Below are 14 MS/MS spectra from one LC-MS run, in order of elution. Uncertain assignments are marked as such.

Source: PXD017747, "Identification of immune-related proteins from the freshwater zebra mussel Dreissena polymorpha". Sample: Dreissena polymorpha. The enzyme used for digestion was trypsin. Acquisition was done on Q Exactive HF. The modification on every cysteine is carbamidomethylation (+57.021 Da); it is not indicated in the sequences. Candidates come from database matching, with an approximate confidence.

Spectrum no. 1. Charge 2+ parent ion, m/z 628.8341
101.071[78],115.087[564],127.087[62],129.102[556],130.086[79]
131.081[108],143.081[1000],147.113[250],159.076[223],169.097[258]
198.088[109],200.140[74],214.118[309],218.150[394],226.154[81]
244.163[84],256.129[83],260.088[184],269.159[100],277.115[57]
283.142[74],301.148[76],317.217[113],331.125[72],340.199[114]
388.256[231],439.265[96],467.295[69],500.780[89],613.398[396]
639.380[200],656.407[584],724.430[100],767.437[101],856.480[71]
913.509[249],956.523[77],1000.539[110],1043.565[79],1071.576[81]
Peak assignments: 147.113: y1 +K | 218.150: y2 +A | 317.217: y3 +V | 388.256: y4 +A | 656.407: y6 +PK(carb) | 956.523: y9 +GDQ | 143.081: b2 +AA | 214.118: b3 +A | 301.148: b4 +S | 129.102: y1-H2O | 130.086: y1-NH3 | 200.140: y2-H2O | 639.380: y6-NH3 | 767.437: y7-NH3 | 283.142: b4-H2O | 115.087: a2 | 131.081: AS-CO internal | 159.076: AS internal | 260.088: SGD internal | 269.159: PK(carb) internal | 331.125: ASGD internal | 340.199: PK(carb)A internal | 439.265: PK(carb)AV internal | 101.071: Imm-Q
Sequence: AAASGDQPK(carb)AVAK (90%)

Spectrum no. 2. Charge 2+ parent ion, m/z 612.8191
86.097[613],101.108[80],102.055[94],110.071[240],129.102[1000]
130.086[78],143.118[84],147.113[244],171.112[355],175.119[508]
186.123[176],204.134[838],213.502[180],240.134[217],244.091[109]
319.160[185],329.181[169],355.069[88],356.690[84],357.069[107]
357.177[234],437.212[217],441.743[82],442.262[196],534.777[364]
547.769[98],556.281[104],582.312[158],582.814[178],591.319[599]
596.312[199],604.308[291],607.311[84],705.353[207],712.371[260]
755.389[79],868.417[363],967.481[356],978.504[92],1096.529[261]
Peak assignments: 147.113: y1 +K | 204.134: y2 +G | 319.160: y3 +D | 556.281: y10++ | 171.112: b2 +IG | 357.177: b4 +EG | 607.311: b6 +IH | 129.102: y1-H2O | 130.086: y1-NH3 | 186.123: y2-H2O | 547.769: y10-NH3++ | 143.118: a2 | 329.181: a4 | 604.308: parent-NH3++ | 244.091: GEG internal | 437.212: EGIH internal | 86.097: Imm-L/I | 101.108: Imm-K | 102.055: Imm-E | 110.071: Imm-H
Sequence: IGEGIHQK(carb)DGK (25%); else (carb)-IGEGIHQKDGK (10%)
Probable co-eluting peptide: KEVYTVSNER (2+), giving 175.119: y1 | 705.353: y6 | 868.417: y7 | 967.481: y8 | 1096.529: y9

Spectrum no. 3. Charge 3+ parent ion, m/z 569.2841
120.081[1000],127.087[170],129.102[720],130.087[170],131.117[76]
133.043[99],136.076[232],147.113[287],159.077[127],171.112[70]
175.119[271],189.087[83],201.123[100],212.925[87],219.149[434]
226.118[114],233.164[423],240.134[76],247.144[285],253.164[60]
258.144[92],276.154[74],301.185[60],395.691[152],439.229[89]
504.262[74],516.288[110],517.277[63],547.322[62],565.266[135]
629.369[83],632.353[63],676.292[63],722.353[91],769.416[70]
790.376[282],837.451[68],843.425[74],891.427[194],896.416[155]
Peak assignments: 147.113: y1 +K | 276.154: y2 +E | 504.262: y4 +DL | 632.353: y5 +K | 769.416: y6 +H | 722.353: y12++ | 129.102: y1-H2O | 130.087: y1-NH3 | 258.144: y2-H2O | 233.164: a2 | 120.081: Imm-F | 133.043: Imm-C(cam)
Sequence: FICGTQDIHKDLEK picked at isotope +2 (80%); else FICGTQ(deam)DIHKDLEK picked at isotope +1 (5%)

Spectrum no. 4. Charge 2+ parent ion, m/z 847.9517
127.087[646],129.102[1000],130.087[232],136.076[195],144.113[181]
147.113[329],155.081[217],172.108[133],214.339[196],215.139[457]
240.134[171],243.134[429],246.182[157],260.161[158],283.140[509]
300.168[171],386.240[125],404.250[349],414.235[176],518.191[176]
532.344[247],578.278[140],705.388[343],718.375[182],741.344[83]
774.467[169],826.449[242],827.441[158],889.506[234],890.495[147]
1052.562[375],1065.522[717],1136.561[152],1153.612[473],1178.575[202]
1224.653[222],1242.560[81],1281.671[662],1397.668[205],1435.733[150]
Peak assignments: 147.113: y1 +K | 246.182: y2 +V | 404.250: y4 +SA | 532.344: y5 +K | 774.467: y7 +EI | 889.506: y8 +D | 1052.562: y9 +Y | 1153.612: y10 +T | 1224.653: y11 +A | 1281.671: y12 +G | 243.134: b2 +LE | 414.235: b3 +K(carb) | 129.102: y1-H2O | 130.087: y1-NH3 | 1435.733: y13-NH3 | 718.375: y13-NH3++ | 215.139: a2 | 386.240: a3 | 300.168: K(carb)GA internal | 136.076: Imm-Y
Sequence: LEK(carb)GATYDEIKSAVK (85%)

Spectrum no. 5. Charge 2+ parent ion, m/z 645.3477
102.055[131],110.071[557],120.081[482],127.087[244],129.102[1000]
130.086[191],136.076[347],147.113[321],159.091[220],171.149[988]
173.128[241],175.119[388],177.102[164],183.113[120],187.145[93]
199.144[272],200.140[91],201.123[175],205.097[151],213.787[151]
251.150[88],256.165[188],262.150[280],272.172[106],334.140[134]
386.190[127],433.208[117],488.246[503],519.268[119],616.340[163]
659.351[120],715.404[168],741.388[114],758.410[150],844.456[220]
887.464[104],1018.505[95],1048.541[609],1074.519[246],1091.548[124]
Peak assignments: 175.119: y1 +R | 262.150: y2 +S | 488.246: y4 +PE | 659.351: y5 +K(carb) | 758.410: y6 +V | 887.464: y7 +E | 1091.548: y9 +GF | 199.144: b2 +VV | 256.165: b3 +G | 741.388: y6-NH3 | 1074.519: y9-NH3 | 171.149: a2 | 334.140: GFE internal | 433.208: VGFE internal | 102.055: Imm-E | 120.081: Imm-F
Sequence: VVGFEVK(carb)PESR (85%)

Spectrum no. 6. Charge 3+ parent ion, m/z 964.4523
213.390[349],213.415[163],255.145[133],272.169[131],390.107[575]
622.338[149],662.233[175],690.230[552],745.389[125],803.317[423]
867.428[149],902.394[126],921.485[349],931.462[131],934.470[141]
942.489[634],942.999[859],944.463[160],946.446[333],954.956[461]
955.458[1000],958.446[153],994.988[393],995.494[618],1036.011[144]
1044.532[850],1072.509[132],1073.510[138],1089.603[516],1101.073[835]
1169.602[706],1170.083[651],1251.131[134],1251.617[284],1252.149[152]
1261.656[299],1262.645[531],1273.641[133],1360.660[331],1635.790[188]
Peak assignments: 272.169: y2 +PR | 1089.603: y9 | 745.389: y12++ +RED | 994.988: y16++ | 1044.532: y17++ +V | 1101.073: y18++ +L | 1169.602: y19++ +H | 1251.131: y20++ +Y | 390.107: b3 +CND | 690.230: b5 +YH | 803.317: b6 +L | 902.394: b7 +V | 255.145: y2-NH3 | 1036.011: y17-NH3++ | 662.233: a5 | 958.446: parent-NH3+++ | 995.494: y16++ M+1
Sequence: CNDYHLVQQNEREDNQLYIVSPR picked at isotope +1 (90%)

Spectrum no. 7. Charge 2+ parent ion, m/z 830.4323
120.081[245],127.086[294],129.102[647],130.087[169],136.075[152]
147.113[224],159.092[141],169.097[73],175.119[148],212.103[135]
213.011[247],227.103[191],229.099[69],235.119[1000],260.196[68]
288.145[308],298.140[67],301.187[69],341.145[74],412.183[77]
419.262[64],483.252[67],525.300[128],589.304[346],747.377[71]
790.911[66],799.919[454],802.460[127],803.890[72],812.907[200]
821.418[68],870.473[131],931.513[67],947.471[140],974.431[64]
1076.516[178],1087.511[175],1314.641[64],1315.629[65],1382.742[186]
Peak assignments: 147.113: y1 +K | 419.262: y3 +TK(carb) | 235.119: b2 +HP | 747.377: b7 | 129.102: y1-H2O | 130.087: y1-NH3 | 301.187: y2-NH3 | 288.145: b3-H2O | 947.471: b9-H2O | 1076.516: b10-H2O | 821.418: parent-H2O++ | 298.140: PAE internal | 412.183: PAEN internal | 120.081: Imm-F
Sequence: HPAENVVFAEFTK(carb)K (40%)

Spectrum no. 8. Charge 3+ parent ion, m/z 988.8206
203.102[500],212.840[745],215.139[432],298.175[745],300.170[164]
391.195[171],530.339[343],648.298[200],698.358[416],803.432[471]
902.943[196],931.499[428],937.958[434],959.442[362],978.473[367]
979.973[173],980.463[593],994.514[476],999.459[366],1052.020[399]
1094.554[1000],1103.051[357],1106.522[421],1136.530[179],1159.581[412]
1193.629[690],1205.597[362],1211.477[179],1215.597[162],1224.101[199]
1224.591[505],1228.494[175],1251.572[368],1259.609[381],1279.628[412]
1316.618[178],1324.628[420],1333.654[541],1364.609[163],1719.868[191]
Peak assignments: 391.195: y3 +SER | 648.298: y5 +QE | 978.473: y8 +MAK | 1106.522: y9 +Q | 1205.597: y10 +V | 1333.654: y11 +Q | 937.958: y16++ | 994.514: y17++ +L | 1052.020: y18++ +D | 1159.581: y20++ +NT | 1224.101: y21++ +E | 1259.609: y22++ +A | 203.102: b2 +TT | 1316.618: y11-NH3 | 1215.597: y21-NH3++ | 298.175: b3-H2O
Sequence: TTLEAENTDLANDLKQVQMAKQESER picked at isotope +2 (98%)

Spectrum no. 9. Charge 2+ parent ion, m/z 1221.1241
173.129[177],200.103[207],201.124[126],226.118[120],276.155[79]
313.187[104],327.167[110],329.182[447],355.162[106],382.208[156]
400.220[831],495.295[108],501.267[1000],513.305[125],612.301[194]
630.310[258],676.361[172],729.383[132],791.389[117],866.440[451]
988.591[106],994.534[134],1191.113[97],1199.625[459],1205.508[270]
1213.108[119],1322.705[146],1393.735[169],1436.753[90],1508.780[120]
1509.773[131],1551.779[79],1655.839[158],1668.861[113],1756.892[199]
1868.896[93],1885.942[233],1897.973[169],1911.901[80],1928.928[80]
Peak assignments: nothing assigned
Sequence: not identified

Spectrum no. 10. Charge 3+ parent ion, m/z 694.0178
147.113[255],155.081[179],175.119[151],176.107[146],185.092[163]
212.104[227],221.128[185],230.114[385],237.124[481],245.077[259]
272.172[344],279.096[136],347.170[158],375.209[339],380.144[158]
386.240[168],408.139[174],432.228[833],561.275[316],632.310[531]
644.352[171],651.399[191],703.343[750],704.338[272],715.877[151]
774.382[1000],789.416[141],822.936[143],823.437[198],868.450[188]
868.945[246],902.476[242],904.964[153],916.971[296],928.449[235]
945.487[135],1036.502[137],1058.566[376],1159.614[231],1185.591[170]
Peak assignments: nothing assigned
Sequence: none found

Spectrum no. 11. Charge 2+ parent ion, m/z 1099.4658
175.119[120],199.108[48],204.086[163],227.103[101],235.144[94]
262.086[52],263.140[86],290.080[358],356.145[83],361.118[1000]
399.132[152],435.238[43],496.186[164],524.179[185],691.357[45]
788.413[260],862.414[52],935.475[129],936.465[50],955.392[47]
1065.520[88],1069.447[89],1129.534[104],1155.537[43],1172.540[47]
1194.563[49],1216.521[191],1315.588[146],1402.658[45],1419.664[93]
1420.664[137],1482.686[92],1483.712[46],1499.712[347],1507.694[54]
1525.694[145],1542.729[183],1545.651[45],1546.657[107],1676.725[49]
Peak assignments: 175.119: y1 +R | 955.392: y7 | 1069.447: y8 +N | 1216.521: y9 +F | 1315.588: y10 +V | 1545.651: y12 +TE | 1676.725: y13 +M | 263.140: b2 +YV | 235.144: a2 | 1546.657: y12 M+1
Sequence: YVEEMTEVFNSCQEFER picked at isotope +1 (99%)

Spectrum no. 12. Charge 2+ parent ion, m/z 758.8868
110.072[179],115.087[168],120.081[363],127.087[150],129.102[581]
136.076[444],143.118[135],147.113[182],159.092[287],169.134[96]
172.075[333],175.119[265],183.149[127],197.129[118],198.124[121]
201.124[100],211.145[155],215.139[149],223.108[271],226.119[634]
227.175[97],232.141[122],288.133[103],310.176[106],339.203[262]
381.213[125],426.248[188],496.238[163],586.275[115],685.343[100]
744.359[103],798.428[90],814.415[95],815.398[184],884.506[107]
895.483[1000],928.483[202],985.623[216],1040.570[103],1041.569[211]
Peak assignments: 147.113: y1 +K | 310.176: y2 +Y | 381.213: y3 +A | 496.238: y4 +N(deam) | 744.359: y6 +TF | 815.398: y7 +A | 928.483: y8 +L | 1041.569: y9 +L | 129.102: y1-H2O | 223.108: a2 | 339.203: PQL internal | 120.081: Imm-F | 136.076: Imm-Y
Sequence: SYPQLLATFN(deam)AYK (99%)

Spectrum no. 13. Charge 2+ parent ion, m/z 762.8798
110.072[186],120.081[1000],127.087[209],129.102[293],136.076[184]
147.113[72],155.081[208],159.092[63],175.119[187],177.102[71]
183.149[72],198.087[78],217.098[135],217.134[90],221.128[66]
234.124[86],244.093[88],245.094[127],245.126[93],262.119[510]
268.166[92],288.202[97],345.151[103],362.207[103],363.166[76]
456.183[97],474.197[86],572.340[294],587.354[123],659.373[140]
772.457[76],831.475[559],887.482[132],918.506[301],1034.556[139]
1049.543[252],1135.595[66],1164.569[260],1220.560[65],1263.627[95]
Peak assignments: 175.119: y1 +R | 587.354: y5 | 831.475: y7 +PF | 918.506: y8 +S | 1049.543: y9 +M | 1164.569: y10 +D | 1263.627: y11 +V | 262.119: b2 +FN | 245.094: b2-NH3 | 234.124: a2 | 217.134: PF-CO internal | 245.126: PF internal | 120.081: Imm-F
Sequence: FNVDMSPFPTITR (75%)

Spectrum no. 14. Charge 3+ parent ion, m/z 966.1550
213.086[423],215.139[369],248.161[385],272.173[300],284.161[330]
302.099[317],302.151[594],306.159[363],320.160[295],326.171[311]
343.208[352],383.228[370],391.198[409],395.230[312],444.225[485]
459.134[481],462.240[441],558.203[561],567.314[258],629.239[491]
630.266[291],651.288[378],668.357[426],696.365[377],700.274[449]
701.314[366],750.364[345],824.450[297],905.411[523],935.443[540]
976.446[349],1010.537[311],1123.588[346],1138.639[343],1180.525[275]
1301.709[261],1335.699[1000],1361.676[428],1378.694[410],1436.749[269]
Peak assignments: nothing assigned
Sequence: unassigned